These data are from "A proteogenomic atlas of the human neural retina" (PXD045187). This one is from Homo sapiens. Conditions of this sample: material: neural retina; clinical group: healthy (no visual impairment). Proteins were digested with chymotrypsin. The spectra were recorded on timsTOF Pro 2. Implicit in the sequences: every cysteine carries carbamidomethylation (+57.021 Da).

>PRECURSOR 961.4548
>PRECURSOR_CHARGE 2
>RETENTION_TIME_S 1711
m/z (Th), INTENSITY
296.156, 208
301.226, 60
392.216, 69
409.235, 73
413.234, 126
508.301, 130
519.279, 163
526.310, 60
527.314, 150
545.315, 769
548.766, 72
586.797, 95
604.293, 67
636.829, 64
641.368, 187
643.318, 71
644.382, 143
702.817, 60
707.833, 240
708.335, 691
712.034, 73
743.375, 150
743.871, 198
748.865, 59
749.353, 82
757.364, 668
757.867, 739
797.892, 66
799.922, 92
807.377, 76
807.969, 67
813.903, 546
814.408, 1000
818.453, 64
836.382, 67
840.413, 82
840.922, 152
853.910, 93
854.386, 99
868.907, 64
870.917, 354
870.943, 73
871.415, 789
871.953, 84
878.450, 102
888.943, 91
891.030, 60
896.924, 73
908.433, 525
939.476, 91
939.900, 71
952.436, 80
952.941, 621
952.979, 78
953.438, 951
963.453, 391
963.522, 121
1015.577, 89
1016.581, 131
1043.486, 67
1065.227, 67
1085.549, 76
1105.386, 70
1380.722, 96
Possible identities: {"(ac)-AELGLNEHHQNEVINY": "90%"}
Modifications: acetylation on the N-terminus
Molecular formula: C83H124N24O29
Mass error: -0.8 ppm
Share of listed intensity explained: 43%
Protein: Leucine zipper transcription factor-like protein 1 (LZTFL1, Q9NQ48)
Species: Homo sapiens
Observed mass: 1920.895 Da
Marked peaks:
526.310 b5
643.318 b11^2
707.833 b12^2
748.865 b13-NH3^2
757.364 b13^2
757.867 b13^2+i
813.903 b14^2
814.408 b14^2+i
840.413 y14^2
840.922 y14^2+i
870.917 b15^2
952.436 precursor-H2O^2
952.941 precursor-NH3^2
953.438 precursor-NH3^2+i
1043.486 b9